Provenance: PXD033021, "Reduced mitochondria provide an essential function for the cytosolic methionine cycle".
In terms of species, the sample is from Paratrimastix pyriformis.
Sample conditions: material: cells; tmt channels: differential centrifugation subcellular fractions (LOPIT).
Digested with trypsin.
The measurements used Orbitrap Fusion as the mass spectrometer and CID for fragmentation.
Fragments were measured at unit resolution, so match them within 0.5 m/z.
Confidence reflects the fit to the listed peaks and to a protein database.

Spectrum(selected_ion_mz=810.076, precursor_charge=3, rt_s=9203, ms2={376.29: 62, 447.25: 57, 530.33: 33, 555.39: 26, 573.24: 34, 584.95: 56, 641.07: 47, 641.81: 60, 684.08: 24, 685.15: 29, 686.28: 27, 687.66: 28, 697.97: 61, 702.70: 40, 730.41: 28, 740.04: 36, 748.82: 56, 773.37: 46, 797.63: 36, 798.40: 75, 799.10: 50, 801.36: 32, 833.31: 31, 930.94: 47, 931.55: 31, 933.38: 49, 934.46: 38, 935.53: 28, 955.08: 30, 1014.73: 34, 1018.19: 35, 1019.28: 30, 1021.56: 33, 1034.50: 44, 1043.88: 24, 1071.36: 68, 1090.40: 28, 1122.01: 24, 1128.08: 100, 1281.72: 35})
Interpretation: [+229.1629]-MVPYGDEFLLTC[+57.0215]AEDGLIR [fairly high]
PTMs: a TMT 6/10/11-plex tag on the N-terminus and carbamidomethylation on C12
Matched intensity: 33%
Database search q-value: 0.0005
Protein's organism: Paratrimastix pyriformis
Observed mass: 2427.206 Da
Residues whose order the peaks leave open: M1-E7, F8-L9, A13-E14, D15-G16, I18-R19
Assignments:
* 555.39 = y5-H2O
* 573.24 = y5
* 641.81 = b9 2+
* 697.97 = b10 2+
* 748.82 = b11 2+
* 773.37 = y7
* 933.38 = y8
* 1014.73 = b16 2+
* 1021.56 = b7
* 1034.50 = y9 or y18 2+
* 1071.36 = b17 2+
* 1281.72 = b9